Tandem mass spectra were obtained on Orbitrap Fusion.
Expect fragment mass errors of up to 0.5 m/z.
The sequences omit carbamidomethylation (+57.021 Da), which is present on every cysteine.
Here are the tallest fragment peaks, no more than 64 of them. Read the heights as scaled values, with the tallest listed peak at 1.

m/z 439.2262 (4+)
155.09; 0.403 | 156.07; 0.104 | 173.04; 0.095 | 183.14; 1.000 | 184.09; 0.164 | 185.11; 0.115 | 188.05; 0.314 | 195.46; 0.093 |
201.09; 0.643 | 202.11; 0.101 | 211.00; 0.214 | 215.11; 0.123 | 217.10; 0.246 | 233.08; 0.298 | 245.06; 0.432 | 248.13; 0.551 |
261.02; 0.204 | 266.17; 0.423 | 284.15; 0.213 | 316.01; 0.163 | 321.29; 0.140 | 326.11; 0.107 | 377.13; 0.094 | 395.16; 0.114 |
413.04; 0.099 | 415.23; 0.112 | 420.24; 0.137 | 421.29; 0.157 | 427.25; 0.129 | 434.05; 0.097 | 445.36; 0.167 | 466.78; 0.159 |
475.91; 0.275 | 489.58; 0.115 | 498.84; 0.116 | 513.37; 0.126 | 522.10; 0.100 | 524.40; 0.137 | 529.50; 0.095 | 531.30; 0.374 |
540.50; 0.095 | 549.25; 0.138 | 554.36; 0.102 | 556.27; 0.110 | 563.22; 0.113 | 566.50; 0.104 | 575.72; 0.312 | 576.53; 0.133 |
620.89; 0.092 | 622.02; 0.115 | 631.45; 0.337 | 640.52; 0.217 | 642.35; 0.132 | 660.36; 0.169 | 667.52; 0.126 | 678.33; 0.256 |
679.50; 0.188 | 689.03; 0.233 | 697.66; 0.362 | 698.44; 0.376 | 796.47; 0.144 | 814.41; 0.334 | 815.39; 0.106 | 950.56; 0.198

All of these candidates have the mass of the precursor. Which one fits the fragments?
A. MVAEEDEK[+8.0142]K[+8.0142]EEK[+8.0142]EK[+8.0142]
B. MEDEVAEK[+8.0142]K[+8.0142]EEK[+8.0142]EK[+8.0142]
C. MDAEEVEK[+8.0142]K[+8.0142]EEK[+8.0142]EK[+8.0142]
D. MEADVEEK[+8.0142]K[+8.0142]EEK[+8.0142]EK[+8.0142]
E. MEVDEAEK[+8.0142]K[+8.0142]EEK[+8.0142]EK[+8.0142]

MEVDEAEK[+8.0142]K[+8.0142]EEK[+8.0142]EK[+8.0142], choice E.

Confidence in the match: very high, 99%
Peak identities:
* 155.09 = y1
* 233.08 = a2
* 261.02 = b2
* 266.17 = y2-H2O
* 284.15 = y2
* 420.24 = y3
* 475.91 = y7++
* 531.30 = y4-H2O or y8-H2O++
* 540.50 = y8++
* 549.25 = y4
* 575.72 = y9++
* 640.52 = y10++
* 660.36 = y5-H2O
* 678.33 = y5
* 697.66 = y11++
* 796.47 = y6-H2O
* 814.41 = y6
* 815.39 = y6 iso1
* 950.56 = y7